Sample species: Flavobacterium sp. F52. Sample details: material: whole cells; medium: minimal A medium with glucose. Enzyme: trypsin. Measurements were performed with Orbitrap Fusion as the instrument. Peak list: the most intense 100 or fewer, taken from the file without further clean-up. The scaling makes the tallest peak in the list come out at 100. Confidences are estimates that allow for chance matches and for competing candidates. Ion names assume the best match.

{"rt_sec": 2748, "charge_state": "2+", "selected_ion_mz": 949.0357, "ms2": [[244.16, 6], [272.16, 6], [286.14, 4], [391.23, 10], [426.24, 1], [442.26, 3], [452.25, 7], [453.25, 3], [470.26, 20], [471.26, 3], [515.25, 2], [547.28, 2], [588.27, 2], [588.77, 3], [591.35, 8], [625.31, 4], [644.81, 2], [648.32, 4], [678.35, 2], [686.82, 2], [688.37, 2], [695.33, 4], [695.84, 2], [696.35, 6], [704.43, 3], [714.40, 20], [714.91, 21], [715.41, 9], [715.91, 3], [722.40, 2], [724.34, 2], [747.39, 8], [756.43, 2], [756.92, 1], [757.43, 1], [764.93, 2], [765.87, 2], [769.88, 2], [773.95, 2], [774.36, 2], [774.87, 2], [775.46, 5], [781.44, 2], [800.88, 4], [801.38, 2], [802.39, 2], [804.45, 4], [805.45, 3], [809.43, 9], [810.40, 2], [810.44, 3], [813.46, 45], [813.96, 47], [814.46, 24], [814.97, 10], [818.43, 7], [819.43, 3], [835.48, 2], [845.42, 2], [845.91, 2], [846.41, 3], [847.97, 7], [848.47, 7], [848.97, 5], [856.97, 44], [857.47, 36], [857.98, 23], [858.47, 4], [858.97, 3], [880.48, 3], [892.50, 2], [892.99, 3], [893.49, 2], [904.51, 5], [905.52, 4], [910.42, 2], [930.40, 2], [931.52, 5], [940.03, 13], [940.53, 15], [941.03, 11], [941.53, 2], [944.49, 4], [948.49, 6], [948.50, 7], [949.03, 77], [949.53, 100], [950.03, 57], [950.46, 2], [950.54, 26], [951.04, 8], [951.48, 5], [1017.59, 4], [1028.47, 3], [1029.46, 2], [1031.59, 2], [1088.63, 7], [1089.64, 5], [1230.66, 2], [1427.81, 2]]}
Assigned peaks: 244.16 -> y2 +PK, 391.23 -> y3 +F, 591.35 -> y5 +SI, 704.43 -> y6 +L, 775.46 -> y7 +A, 904.51 -> y8 +E, 1017.59 -> y9 +I, 1088.63 -> y10 +A, 1427.81 -> y13 +PEI, 714.40 -> y13^2, 764.93 -> y14^2 +T, 813.46 -> y15^2 +P, 856.97 -> y16^2 +S, 892.50 -> y17^2 +A, 272.16 -> b3 +LAS, 470.26 -> b5 +PT, 696.35 -> b7 +PE, 809.43 -> b8 +I, 880.48 -> b9 +A, 756.43 -> y14-17^2, 804.45 -> y15-18^2, 847.97 -> y16-18^2, 452.25 -> b5-18, 678.35 -> b7-18, 442.26 -> a5, 781.44 -> a8, 940.03 -> precursor-18^2, 949.03 -> precursor^2, 286.14 -> internal SPT, 453.25 -> b5-18+i, 471.26 -> b5+i, 714.91 -> y13^2+i, 715.41 -> y13^2+2i, 715.91 -> y13^2+3i, 810.44 -> b8+i, 813.96 -> y15^2+i, 814.46 -> y15^2+2i, 814.97 -> y15^2+3i, 848.47 -> y16-18^2+i, 848.97 -> y16-18^2+2i, 857.47 -> y16^2+i, 857.98 -> y16^2+2i, 858.47 -> y16^2+3i, 905.52 -> y8+i, 940.53 -> precursor-18^2+i, 941.03 -> precursor-18^2+2i, 941.53 -> precursor-18^2+3i, 949.53 -> precursor^2+i, 950.03 -> precursor^2+2i, 950.54 -> precursor^2+3i, 1089.64 -> y10+i
Proposed sequence: LASPTPEIAIEALSIFPK
Match probability: 99%
Modified residues: none; Calculated mass: 1896.0608 Da; Intensity explained: 84%; Backbone bonds with an ion: 14 of 17; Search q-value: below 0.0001; Measured neutral mass: 1896.057 Da; Order taken from the database: P6-E7, S14-I15, P17-K18